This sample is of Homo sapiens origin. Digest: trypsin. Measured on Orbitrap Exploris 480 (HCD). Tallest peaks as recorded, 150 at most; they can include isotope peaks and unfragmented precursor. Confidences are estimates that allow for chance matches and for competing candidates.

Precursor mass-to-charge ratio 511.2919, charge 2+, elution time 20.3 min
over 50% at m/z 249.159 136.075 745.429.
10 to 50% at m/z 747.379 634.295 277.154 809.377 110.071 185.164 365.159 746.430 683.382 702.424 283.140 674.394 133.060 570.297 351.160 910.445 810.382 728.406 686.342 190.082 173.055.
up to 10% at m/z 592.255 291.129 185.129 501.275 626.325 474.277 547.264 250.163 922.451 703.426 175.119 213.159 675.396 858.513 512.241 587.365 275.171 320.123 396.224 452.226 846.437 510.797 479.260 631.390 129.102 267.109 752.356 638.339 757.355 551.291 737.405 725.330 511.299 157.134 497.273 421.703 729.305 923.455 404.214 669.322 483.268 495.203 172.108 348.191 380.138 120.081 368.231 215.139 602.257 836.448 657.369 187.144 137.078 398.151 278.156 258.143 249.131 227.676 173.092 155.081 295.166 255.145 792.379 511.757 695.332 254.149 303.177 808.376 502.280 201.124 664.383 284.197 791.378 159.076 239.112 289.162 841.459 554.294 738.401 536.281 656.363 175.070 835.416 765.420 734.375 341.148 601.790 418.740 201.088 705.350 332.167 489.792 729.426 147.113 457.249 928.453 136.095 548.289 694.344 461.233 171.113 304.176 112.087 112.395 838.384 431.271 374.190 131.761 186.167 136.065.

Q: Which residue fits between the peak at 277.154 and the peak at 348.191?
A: Subtraction gives 71.037, which matches the residue mass of alanine (A) (71.037).

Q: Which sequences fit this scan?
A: YIASLK[Carbamyl]QR (prob. 90%)

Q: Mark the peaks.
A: 112.087: imm(R-NH3), 136.075: imm(Y), 137.078: imm(Y) isotope, 175.119: y(1), 249.159: a(2), 250.163: a(2) isotope, 277.154: b(2), 278.156: b(2) isotope, 303.177: y(2), 348.191: b(3), 457.249: y(3)-NH3, 474.277: y(3), 587.365: y(4), 657.369: y(5)-NH3, 674.394: y(5), 675.396: y(5) isotope, 728.406: y(6)-NH3, 745.429: y(6), 746.430: y(6) isotope, 858.513: y(7)

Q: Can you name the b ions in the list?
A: b2 and b3.

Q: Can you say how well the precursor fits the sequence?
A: By calculation the m/z is 511.2931, which means an error of -2.3 ppm.